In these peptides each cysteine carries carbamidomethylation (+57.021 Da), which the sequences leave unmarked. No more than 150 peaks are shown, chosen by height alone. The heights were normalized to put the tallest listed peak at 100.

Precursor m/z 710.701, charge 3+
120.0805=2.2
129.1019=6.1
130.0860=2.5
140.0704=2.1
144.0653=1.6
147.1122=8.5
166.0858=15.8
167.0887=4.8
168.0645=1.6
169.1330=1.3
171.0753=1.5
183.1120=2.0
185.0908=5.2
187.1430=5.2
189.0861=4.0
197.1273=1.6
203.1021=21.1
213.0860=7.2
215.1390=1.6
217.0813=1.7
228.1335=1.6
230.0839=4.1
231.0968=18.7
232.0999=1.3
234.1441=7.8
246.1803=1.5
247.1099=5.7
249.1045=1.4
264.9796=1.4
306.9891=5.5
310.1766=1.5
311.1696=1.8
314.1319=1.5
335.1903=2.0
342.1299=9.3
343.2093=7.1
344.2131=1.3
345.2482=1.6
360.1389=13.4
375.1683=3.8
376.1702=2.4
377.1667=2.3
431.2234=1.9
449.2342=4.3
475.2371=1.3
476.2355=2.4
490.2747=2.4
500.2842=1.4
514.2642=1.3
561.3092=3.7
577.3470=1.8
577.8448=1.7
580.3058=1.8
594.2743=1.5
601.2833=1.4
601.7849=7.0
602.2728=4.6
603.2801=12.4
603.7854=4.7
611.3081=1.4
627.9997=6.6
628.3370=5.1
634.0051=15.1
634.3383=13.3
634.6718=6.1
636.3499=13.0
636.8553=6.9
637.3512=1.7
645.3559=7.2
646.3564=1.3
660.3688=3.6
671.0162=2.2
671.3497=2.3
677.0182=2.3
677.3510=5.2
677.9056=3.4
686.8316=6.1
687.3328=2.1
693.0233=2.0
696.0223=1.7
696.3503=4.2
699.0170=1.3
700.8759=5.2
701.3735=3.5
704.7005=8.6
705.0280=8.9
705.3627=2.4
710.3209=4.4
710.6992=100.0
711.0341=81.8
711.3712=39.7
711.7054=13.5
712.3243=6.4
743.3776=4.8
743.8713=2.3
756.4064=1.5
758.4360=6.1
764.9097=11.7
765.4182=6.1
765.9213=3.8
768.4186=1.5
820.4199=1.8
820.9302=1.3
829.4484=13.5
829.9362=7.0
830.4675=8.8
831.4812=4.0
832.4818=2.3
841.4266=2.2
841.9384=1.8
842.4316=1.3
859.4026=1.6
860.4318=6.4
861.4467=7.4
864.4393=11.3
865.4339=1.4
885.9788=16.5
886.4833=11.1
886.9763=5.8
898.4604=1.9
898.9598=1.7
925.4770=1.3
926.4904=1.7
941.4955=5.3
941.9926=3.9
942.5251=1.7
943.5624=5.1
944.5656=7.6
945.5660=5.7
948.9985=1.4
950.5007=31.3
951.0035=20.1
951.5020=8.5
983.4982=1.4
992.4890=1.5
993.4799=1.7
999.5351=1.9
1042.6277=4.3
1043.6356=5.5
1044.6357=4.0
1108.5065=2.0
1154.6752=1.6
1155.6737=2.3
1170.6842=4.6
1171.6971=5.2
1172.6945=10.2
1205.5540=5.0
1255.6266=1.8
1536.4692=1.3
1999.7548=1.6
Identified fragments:
* 710.70 = p+++
* 711.03 = p+++ isotope
* 711.37 = p+++ 2nd isotope
* 950.50 = y16++
* 203.10 = a2
* 951.00 = y16++ isotope
* 231.10 = b2
* 885.98 = y15++
* 634.01 = y16+++
* 829.45 = y14++
* 711.71 = p+++ 3rd isotope
* 360.14 = b3
* 634.34 = y16+++ isotope
* 636.35 = y11++
* 764.91 = y13++
* 886.48 = y15++ isotope
* 342.13 = b3-H2O
* 704.70 = p-H2O+++
* 147.11 = y1
* 951.50 = y16++ 2nd isotope
* 234.14 = y2
* 645.36 = y6
* 213.09 = b2-H2O
* 636.86 = y11++ isotope
* 765.42 = y13++ isotope
* 686.83 = b11++
* 758.44 = y7
* 634.67 = y16+++ 2nd isotope
* 129.10 = y1-H2O
* 941.50 = y16-H2O++
* 700.88 = y12++
* 677.35 = y17+++ isotope
* 743.38 = b12++
* 602.27 = b5
* 449.23 = y4
* 189.09 = internal TS
* 941.99 = y16-H2O++ isotope
* 765.92 = y13++ 2nd isotope
* 701.37 = y12++ isotope
* 130.09 = y1-NH3
* 677.02 = y17+++
* 841.43 = b14++
* 687.33 = b11++ isotope
* 335.19 = y3
* 431.22 = y4-H2O
* 898.46 = b15++
* 311.17 = internal PVN
* 898.96 = b15++ isotope
* 637.35 = y11++ 2nd isotope
* 197.13 = internal PV
* 859.40 = b7
* 756.41 = y13-NH3++
* 992.49 = b17++
* 171.08 = internal TS-H2O
* 983.50 = b17-H2O++
* 232.10 = b2 isotope
* 169.13 = internal PV-CO
* 514.26 = internal IRED
* 646.36 = y6 isotope
Suggested sequence: TEELEKEIREDLPVNTSK
Probability correct: 99%
Theoretical neutral mass: 2129.0852 Da
Precursor neutral mass: 2129.081 Da
Order not fixed by the main ion series: I8-D11, P13-V14

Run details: The sample derives from Homo sapiens. Peptide fragmentation: HCD.